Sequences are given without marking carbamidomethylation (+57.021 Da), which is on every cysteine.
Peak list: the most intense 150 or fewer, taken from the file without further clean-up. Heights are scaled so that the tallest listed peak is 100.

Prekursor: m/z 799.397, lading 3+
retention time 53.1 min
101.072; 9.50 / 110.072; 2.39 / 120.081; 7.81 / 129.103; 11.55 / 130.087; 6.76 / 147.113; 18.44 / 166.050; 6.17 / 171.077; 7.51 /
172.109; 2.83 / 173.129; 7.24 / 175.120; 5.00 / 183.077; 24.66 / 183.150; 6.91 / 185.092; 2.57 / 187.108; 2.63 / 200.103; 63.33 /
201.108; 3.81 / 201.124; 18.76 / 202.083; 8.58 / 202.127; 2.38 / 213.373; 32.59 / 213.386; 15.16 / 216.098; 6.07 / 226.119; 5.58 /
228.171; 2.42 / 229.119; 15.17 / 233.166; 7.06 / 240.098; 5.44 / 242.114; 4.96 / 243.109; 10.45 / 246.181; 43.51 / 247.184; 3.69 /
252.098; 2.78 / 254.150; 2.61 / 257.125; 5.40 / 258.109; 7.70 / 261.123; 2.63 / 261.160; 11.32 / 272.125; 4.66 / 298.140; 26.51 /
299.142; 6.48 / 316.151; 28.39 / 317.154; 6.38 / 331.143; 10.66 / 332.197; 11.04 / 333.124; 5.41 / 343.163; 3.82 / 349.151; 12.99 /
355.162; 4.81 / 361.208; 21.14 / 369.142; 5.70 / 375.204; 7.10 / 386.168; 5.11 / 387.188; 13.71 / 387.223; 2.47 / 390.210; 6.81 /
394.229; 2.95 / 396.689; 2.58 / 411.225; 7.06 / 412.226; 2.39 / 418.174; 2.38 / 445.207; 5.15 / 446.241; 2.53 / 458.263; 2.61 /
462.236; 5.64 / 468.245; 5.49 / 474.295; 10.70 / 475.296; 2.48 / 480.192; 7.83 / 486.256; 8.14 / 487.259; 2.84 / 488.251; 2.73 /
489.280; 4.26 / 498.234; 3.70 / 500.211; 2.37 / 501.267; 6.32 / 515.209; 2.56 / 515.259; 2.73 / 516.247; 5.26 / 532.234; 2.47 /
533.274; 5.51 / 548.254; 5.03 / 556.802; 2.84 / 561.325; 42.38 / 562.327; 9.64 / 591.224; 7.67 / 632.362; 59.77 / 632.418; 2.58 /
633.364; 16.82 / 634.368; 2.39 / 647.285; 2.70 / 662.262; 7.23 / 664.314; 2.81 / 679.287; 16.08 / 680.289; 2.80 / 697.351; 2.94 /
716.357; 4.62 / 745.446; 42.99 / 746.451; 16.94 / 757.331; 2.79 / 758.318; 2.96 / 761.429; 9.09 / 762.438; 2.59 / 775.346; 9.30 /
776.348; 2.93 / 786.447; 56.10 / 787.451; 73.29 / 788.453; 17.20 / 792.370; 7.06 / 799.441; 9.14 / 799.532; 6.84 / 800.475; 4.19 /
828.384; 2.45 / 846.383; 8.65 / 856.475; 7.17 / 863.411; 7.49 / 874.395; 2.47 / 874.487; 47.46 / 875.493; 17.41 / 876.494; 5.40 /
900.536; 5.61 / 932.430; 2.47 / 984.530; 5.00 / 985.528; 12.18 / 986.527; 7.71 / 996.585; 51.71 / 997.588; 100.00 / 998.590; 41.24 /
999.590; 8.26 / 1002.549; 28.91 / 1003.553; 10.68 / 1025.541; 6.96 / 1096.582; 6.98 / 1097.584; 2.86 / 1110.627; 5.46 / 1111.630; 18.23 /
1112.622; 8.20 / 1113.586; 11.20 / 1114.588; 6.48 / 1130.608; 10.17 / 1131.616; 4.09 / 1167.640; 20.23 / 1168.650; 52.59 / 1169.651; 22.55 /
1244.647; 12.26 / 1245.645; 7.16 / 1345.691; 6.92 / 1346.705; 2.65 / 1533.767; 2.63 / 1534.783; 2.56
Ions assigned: 147.113 (y1 +K), 246.181 (y2 +V), 361.208 (y3 +D), 474.295 (y4 +L), 561.325 (y5 +S), 632.362 (y6 +A), 745.446 (y7 +I), 874.487 (y8 +E), 1002.549 (y9 +Q), 1130.608 (y10 +Q), 1244.647 (y11 +N), 1345.691 (y12 +T), 1533.767 (y14 +ST), 200.103 (b2 +AQ), 331.143 (b3 +M), 418.174 (b4 +S), 679.287 (b6 +NF), 792.370 (b7 +L), 863.411 (b8 +A), 129.103 (y1-H2O), 130.087 (y1-NH3), 228.171 (y2-H2O), 856.475 (y8-H2O), 984.530 (y9-H2O), 985.528 (y9-NH3), 1113.586 (y10-NH3), 556.802 (y10-H2O(2+)), 183.077 (b2-NH3), 662.262 (b6-NH3), 775.346 (b7-NH3), 846.383 (b8-NH3), 932.430 (b9-H2O), 172.109 (a2), 298.140 (internal SLD-H2O), 316.151 (internal SLD), 332.197 (internal FLA), 333.124 (internal MSN), 349.151 (internal SNF), 375.204 (internal NFL), 386.168 (internal QQE), 387.188 (internal ASLD), 445.207 (internal TTNQ), 446.241 (internal NFLA), 462.236 (internal SNFL), 480.192 (internal MSNF), 500.211 (internal NQQE), 101.072 (immonium Q), 120.081 (immonium F), 201.108 (b2 isotope), 247.184 (y2 isotope), 299.142 (internal SLD-H2O isotope), 317.154 (internal SLD isotope), 475.296 (y4 isotope), 562.327 (y5 isotope), 633.364 (y6 isotope), 634.368 (y6 2nd isotope), 680.289 (b6 isotope), 746.451 (y7 isotope), 776.348 (b7-NH3 isotope), 875.493 (y8 isotope), 876.494 (y8 2nd isotope), 986.527 (y9-NH3 isotope), 1003.553 (y9 isotope), 1114.588 (y10-NH3 isotope), 1131.616 (y10 isotope), 1245.645 (y11 isotope), 1346.705 (y12 isotope), 1534.783 (y14 isotope)
Putative peptide: AQMSNFLASTTNQQEIASLDVK [0.99]
Formula: C101H166N28O37S | Explained intensity: 50% | Cleavages seen: 18 of 21 | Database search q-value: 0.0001 | Precursor neutral mass: 2395.169 Da

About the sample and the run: Sample conditions: material: SDS-PAGE gel band of immunoprecipitate; treatment: immunoprecipitation with monoclonal antibody; extract: antibody pull-down, in-gel digest. The protease here was trypsin. Method used for fragmentation: HCD.